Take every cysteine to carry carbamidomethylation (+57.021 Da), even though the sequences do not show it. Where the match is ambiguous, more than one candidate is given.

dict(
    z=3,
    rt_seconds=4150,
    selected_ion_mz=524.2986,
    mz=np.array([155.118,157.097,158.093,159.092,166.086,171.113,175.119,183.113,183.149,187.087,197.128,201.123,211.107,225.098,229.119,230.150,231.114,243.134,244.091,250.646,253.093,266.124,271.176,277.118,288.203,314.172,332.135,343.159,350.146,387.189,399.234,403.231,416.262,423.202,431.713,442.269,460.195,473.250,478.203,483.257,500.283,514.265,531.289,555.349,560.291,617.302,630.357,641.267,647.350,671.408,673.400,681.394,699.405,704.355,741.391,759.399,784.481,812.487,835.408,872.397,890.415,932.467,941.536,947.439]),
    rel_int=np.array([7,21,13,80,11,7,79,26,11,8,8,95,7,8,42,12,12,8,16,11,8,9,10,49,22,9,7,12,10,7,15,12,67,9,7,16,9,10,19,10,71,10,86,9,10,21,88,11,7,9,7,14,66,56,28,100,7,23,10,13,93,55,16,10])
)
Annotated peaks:
175.119,y1
288.203,y2
416.262,y3
531.289,y4
630.357,y5
759.399,y6
442.269,b4
555.349,b5
699.405,b7
812.487,b8
941.536,b9
158.093,y1-17
271.176,y2-17
399.234,y3-17
514.265,y4-17
741.391,y6-18
681.394,b7-18
671.408,a7
171.113,GI internal
183.113,LS-18 internal
201.123,LS internal
211.107,EV-18 internal
229.119,EV internal
243.134,EL internal
244.091,DQ internal
314.172,LAE internal
343.159,VDQ internal
387.189,ELSG internal
Possible identities:
* KLAELSGIEVDQIR | 99%
Mass error: +0.9 ppm
Bonds covered: 9 of 13
Neutral mass: 1569.874 Da
Specificity: one end was not made by the enzyme
Stretches of unproven order: K1-E4, S6-G7

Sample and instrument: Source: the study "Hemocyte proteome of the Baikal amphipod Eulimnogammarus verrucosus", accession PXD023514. Sample conditions: organism: Eulimnogammarus verrucosus; material: hemocytes. Peptides were produced with trypsin as the protease. Note that the instrument was Q Exactive.